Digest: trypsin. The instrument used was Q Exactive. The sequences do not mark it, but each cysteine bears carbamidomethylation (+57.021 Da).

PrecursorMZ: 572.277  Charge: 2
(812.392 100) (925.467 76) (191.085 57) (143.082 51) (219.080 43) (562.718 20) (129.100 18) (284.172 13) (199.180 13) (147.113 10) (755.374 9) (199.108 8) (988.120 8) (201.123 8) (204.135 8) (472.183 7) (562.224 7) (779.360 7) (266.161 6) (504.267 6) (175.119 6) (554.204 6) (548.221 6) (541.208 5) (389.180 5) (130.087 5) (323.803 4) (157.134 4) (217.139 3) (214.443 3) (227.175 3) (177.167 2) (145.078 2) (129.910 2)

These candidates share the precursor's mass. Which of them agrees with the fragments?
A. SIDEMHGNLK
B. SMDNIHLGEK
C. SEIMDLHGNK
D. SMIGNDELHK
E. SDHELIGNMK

D, namely SMIGNDELHK. Series b and y, matched ions: 2 for A, 3 for B, 1 for C, 7 for D and 1 for E.

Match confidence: 99%
Annotated peaks: 130.087 y1-NH3, 147.113 y1, 191.085 a2, 219.080 b2, 266.161 y2-H2O, 284.172 y2, 389.180 b4, 755.374 y6, 812.392 y7, 925.467 y8